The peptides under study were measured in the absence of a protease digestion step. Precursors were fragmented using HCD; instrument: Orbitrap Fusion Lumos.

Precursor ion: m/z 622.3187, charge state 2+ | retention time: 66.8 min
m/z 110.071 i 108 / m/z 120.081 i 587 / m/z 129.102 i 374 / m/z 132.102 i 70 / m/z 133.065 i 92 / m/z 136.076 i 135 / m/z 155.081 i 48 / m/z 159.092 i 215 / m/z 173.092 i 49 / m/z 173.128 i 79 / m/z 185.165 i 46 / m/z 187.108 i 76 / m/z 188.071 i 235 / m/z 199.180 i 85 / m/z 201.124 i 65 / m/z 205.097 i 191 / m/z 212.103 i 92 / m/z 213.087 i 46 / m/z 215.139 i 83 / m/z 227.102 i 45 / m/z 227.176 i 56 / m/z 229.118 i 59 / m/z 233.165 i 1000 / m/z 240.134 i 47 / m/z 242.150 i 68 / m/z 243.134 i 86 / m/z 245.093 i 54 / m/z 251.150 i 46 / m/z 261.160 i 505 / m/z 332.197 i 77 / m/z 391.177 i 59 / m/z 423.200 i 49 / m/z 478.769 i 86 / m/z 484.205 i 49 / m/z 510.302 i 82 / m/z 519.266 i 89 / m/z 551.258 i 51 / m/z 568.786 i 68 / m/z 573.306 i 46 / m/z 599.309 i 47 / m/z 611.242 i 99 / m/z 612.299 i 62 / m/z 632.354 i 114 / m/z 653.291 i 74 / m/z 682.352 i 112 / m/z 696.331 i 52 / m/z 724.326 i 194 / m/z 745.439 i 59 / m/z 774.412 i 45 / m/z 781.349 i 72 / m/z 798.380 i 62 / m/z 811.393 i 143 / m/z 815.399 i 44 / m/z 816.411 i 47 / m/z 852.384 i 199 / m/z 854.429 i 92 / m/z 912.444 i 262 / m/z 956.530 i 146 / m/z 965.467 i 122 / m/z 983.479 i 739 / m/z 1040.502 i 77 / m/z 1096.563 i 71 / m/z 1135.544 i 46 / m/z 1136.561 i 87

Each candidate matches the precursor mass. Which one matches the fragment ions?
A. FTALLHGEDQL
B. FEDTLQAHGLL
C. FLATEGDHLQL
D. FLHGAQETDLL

C
How many b and y ions match? 3 for A, 3 for B, 9 for C and 4 for D.

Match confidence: near certain, 99%
Ion assignments:
a(2)	233.17
y(9)	983.48
imm. F	120.08
b(2)	261.16
y(8)	912.44
y(7)	811.39
y(9)-H2O	965.47
y(6)	682.35
imm. H	110.07
y(2)-NH3	243.13
y(4)	510.30
b(3)	332.20
y(10)	1096.56
y(1)	132.10
y(2)-H2O	242.15
internal GDHL	423.20
internal AT	173.09
internal AT-H2O	155.08
internal HL	251.15